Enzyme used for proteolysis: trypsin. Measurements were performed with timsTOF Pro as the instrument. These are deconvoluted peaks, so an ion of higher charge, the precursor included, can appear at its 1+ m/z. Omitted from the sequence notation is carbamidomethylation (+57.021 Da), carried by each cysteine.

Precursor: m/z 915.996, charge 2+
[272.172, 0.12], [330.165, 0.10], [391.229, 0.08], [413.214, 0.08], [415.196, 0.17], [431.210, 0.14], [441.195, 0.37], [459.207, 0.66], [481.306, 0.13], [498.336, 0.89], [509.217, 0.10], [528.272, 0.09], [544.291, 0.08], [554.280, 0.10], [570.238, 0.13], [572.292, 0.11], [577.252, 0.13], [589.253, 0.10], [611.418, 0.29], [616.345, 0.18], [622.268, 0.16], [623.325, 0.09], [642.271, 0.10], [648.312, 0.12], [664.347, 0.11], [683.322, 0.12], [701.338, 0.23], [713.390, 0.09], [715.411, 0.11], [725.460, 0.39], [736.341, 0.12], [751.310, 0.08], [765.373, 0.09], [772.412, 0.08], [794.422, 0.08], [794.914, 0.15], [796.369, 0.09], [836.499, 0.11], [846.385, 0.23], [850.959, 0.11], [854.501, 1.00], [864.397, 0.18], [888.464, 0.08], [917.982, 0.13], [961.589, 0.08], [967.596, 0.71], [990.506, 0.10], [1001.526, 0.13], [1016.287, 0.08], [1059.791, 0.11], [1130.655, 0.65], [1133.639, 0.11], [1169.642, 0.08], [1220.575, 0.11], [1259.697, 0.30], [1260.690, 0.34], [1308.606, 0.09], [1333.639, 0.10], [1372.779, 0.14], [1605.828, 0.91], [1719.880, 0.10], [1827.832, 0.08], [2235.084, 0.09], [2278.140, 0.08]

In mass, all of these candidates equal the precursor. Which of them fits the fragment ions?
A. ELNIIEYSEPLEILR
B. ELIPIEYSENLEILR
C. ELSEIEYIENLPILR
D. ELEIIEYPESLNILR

Final answer: C, ELSEIEYIENLPILR.

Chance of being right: 0.99
Matched peaks: b(3) (330.17), a(4) (431.21), b(4)-H2O (441.20), b(4) (459.21), y(4)-NH3 (481.31), y(4) (498.34), b(5)-H2O (554.28), b(5) (572.29), y(5) (611.42), b(6)-H2O (683.32), b(6) (701.34), y(6) (725.46), y(7)-H2O (836.50), b(7)-H2O (846.39), y(7) (854.50), b(7) (864.40), y(8) (967.60), y(9) (1130.66), b(10) (1220.58), y(10) (1259.70), y(10) iso1 (1260.69), b(11) (1333.64), y(11) (1372.78)